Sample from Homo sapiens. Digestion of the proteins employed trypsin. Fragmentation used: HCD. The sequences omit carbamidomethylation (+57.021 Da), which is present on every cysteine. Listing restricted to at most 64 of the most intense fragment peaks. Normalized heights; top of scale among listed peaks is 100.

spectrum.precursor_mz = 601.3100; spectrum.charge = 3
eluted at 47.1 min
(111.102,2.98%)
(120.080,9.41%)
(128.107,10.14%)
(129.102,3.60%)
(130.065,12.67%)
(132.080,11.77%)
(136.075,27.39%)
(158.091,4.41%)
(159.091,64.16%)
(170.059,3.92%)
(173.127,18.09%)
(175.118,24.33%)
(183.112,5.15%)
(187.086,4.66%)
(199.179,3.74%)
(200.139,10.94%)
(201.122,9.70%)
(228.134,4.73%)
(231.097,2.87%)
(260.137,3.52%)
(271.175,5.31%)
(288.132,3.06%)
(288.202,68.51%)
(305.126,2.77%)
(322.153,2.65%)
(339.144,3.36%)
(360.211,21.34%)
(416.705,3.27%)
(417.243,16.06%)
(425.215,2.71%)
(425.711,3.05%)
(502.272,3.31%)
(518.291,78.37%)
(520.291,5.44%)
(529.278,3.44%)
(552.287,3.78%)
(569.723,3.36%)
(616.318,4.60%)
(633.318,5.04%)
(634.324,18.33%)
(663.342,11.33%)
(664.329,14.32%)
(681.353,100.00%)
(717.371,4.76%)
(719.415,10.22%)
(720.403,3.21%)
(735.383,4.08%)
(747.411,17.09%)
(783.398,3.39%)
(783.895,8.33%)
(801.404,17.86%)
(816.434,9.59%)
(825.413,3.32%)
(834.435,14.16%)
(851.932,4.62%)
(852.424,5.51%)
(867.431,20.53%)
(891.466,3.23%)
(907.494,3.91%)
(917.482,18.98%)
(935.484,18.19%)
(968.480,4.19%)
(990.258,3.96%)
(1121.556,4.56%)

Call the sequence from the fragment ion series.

The precursor, m/z 601.3100 with charge state 3+, has neutral mass 1800.908 Da.

Take water plus a proton (19.018) as the start and read the y series from the C-terminus:
y1 175.118: +156.100 = R
y2 288.202: +113.084 = L/I
y3 417.243: +129.041 = E
y4 518.291: +101.048 = T
y5 681.353: +163.062 = Y
y6 867.431: +186.078 = W
y7 968.480: +101.049 = T
Remainder from the last y ion to MH+: 833.44 = unidentified residues

b series (read from the N-terminus; start 1.007, a proton):
b2 201.122: +200.115 = a gap that could be L/I + S, or T + V
b? 634.324: +433.202 = unidentified residues
b? 747.411: +113.087 = L/I
b? 834.435: +87.024 = S
b? 935.484: +101.049 = T

What the steps support is <200.115><433.202>LSTWYTELR; they leave the rest open. L is written for L/I.

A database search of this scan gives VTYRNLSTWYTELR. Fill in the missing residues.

The gap of 200.115 is VT, calculated 200.116.
The gap of 433.202 is YRN, calculated 433.207.
The whole peptide comes to 1800.916 Da, against 1800.908 measured.

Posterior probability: 99%
Assignments:
  136.08 immonium Y
  158.09 y1-17
  159.09 immonium W
  173.13 a2
  175.12 y1
  183.11 b2-18
  200.14 internal NL-28
  201.12 b2
  228.13 internal NL
  231.10 internal TE
  260.14 internal TW-28
  271.18 y2-17
  288.13 internal TW
  288.20 y2
  417.24 y3
  425.22 y6-18^2
  502.27 b4-18
  518.29 y4
  552.29 b9-18^2
  616.32 b5-18
  634.32 b5
  663.34 y5-18
  664.33 y5-17
  681.35 y5
  719.42 a6
  747.41 b6
  801.40 y12^2
  816.43 b7-18
  834.44 b7
  851.93 y13^2
  867.43 y6
  907.49 a8
  917.48 b8-18
  935.48 b8
  968.48 y7